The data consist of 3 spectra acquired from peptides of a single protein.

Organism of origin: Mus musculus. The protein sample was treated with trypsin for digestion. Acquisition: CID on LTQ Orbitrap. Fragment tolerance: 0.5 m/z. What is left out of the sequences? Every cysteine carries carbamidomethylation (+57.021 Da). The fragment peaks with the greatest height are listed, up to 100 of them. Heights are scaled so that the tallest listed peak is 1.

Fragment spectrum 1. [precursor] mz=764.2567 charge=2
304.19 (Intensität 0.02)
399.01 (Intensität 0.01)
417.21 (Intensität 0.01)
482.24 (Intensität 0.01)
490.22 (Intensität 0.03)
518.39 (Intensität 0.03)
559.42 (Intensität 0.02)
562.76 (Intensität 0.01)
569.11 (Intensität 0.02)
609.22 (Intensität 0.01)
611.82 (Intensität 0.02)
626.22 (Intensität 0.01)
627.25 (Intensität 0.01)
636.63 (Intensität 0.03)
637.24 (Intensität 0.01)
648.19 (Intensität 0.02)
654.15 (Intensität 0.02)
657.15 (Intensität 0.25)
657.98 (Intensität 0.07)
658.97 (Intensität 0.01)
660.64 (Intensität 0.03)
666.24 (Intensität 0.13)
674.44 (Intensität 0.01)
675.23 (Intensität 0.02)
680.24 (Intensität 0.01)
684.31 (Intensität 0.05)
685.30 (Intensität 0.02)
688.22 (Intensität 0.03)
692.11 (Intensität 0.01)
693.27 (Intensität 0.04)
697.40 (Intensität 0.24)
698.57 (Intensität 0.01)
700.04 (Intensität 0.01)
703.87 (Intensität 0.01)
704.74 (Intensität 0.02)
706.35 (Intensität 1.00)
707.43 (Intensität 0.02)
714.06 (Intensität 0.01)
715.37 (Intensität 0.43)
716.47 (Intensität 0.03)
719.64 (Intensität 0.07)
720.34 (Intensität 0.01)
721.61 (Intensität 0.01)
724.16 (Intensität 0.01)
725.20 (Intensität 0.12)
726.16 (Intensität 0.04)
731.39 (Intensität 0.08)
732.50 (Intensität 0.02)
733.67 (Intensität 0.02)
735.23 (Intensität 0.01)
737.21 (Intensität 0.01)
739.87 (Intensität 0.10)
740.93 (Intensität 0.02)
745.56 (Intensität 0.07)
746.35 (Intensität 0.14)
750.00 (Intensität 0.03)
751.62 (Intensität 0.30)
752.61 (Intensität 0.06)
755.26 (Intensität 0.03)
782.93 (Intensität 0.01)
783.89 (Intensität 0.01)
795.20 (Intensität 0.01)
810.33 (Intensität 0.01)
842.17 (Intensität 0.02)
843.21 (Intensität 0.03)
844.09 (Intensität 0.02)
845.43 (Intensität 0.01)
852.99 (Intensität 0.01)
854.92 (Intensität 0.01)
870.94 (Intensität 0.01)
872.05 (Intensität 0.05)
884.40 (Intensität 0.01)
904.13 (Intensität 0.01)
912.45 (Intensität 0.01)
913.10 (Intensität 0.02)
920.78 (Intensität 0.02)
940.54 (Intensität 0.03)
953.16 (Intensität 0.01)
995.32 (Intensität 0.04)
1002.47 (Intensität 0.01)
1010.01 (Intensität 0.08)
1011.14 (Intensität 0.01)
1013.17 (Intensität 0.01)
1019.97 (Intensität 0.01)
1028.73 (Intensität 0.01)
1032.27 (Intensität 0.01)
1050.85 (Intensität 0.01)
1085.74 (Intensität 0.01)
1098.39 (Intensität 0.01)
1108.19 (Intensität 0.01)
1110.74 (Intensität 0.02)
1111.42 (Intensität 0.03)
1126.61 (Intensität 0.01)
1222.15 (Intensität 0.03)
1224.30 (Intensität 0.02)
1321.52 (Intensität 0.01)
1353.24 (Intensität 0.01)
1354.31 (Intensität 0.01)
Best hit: GTEETS[+79.9663]WS[+79.9663]GEER
Assignment confidence: 95%
Ions assigned: 715.37 (prec-H3PO4²⁺); 657.15 (y5); 657.98 (y5 isotope); 1111.42 (y8); 518.39 (b5); 755.26 (prec-H2O²⁺); 559.42 (y5-H3PO4)

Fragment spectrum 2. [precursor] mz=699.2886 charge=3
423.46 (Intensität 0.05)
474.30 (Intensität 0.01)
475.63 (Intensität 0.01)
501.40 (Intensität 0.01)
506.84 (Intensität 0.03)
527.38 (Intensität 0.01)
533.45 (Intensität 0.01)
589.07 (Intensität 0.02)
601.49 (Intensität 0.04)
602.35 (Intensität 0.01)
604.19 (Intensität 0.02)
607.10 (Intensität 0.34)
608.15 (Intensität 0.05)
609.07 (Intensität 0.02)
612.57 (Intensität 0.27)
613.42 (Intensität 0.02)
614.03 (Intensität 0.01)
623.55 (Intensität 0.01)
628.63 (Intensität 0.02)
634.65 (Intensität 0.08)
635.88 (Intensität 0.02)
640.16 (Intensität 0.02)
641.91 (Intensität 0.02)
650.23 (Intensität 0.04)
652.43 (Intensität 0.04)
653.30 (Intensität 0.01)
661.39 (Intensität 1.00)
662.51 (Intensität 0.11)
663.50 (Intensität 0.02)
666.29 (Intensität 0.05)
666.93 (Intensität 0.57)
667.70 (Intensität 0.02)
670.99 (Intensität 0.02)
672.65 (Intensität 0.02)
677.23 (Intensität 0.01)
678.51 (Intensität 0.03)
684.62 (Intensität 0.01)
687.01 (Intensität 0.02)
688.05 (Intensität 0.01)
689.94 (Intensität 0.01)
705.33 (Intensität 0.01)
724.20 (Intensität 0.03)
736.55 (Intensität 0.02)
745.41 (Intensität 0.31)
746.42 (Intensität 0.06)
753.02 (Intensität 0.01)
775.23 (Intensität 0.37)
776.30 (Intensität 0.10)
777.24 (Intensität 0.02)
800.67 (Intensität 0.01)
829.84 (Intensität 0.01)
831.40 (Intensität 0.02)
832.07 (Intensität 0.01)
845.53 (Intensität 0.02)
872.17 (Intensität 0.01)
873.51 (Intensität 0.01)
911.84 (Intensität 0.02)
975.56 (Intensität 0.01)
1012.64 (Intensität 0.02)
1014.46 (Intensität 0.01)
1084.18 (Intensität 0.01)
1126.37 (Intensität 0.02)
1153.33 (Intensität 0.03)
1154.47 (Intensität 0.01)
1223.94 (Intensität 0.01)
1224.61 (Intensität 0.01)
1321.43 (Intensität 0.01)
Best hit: [-17.0265]-QRS[+79.9663]GDPAPPDS[+79.9663]PSWEAKK
Assignment confidence: 95%
Ions assigned: 661.39 (y5); 666.93 (prec-H3PO4³⁺); 775.23 (b7); 607.10 (b5); 745.41 (y13²⁺); 612.57 (y11-H3PO4²⁺ or y10²⁺); 662.51 (y5 isotope); 776.30 (b7 isotope); 423.46 (y7²⁺); 608.15 (b5 isotope); 652.43 (y11-H2O²⁺); 506.84 (y8²⁺); 1153.33 (b11-H3PO4); 1012.64 (y8); 589.07 (b5-H2O); 736.55 (y13-H2O²⁺); 1154.47 (b11-H3PO4 isotope)

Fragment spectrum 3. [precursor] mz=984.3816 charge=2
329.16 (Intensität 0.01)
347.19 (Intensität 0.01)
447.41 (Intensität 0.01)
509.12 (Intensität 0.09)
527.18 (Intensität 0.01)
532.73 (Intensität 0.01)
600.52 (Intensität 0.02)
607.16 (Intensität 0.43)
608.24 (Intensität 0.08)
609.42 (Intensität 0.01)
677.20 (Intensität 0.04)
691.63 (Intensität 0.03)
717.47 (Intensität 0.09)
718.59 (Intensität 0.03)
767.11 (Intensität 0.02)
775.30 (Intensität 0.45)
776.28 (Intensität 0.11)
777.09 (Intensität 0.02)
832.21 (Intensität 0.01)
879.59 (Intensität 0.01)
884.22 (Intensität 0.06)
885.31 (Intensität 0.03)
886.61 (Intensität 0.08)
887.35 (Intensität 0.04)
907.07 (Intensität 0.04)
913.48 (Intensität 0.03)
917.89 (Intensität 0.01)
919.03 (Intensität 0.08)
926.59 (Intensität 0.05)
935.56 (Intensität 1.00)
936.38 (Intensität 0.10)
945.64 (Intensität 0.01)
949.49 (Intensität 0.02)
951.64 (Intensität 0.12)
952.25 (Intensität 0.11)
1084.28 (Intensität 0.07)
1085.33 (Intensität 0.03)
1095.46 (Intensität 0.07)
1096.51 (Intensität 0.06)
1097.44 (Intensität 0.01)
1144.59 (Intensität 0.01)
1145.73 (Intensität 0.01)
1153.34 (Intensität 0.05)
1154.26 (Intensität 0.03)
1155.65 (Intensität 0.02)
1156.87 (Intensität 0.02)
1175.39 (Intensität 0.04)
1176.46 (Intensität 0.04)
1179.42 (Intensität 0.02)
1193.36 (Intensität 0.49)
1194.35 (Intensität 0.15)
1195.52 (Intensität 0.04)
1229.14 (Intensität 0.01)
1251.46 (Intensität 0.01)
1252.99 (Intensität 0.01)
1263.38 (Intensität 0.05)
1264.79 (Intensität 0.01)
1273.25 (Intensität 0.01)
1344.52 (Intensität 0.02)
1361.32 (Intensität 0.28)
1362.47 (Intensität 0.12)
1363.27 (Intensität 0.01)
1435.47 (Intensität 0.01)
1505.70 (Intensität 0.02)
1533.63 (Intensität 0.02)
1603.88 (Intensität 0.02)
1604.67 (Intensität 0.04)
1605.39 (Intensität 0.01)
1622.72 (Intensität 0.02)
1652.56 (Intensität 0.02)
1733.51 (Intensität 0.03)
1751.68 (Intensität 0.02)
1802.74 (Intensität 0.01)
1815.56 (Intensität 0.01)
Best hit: [-17.0265]-QRS[+79.9663]GDPAPPDS[+79.9663]PSWEAK
Assignment confidence: 99%
Ions assigned: 935.56 (prec-H3PO4²⁺); 1193.36 (y10); 775.30 (b7); 607.16 (b5); 1361.32 (y12); 1194.35 (y10 isotope); 1362.47 (y12 isotope); 952.25 (b9-NH3); 776.28 (b7 isotope); 509.12 (b5-H3PO4); 717.47 (y6); 608.24 (b5 isotope); 1095.46 (y10-H3PO4); 1084.28 (b10); 884.22 (y7); 1153.34 (b11-H3PO4); 1263.38 (y12-H3PO4); 677.20 (b7-H3PO4); 1175.39 (y10-H2O); 1604.67 (b14-NH3); 1085.33 (b10 isotope); 1154.26 (b11-H3PO4 isotope); 1733.51 (b15-NH3); 718.59 (y6 isotope); 885.31 (y7 isotope); 1652.56 (b15-H3PO4); 1344.52 (y12-NH3)

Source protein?
Splicing factor, arginine/serine-rich 19 (Scaf1, Q5U4C3).

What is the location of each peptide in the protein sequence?
QRSGDPAPPDSPSWEAK (508-524), QRSGDPAPPDSPSWEAKK (508-525), GTEETSWSGEER (905-916).

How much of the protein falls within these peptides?
The peptides cover 30 of the 1256 residues, i.e. 2%.